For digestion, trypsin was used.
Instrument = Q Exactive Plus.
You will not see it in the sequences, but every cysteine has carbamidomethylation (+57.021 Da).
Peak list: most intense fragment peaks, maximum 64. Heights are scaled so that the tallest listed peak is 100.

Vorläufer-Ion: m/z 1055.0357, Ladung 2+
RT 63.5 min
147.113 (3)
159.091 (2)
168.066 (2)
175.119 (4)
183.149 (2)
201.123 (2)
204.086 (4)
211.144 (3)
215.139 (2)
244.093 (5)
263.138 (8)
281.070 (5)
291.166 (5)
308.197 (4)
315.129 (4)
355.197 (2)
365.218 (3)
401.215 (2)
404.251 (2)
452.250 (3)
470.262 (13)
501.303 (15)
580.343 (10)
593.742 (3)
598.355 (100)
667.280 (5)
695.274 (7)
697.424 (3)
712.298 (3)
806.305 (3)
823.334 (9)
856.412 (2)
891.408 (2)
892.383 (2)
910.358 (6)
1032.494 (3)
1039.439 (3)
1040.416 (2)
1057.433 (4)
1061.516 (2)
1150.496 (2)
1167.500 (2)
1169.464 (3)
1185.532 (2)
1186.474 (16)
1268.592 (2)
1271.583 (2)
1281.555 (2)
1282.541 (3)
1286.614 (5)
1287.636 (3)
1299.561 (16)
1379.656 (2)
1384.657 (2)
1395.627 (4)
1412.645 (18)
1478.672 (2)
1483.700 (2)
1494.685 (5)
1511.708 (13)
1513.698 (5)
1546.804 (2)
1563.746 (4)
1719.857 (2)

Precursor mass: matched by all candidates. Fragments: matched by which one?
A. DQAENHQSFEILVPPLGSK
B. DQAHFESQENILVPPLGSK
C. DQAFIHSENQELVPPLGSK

Result: A, DQAENHQSFEILVPPLGSK.

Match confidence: 99%
Peak annotations: 598.355 y6, 1412.645 b12, 1186.474 b10, 1299.561 b11, 501.303 y5, 1511.708 b13, 580.343 y6-18, 823.334 b7, 695.274 b6, 910.358 b8, 1494.685 b13-17, 291.166 y3, 667.280 a6, 244.093 b2, 1395.627 b12-17, 308.197 internal-PPL, 315.129 b3, 1057.433 b9, 365.218 internal-PPLG, 1282.541 b11-17, 452.250 internal-PPLGS, 211.144 internal-PL, 697.424 y7, 806.305 b7-17, 147.113 y1, 593.742 b10^2, 1040.416 b9-17, 183.149 internal-PL-28, 1384.657 a12, 1281.555 b11-18, 404.251 y4, 355.197 internal-PLGS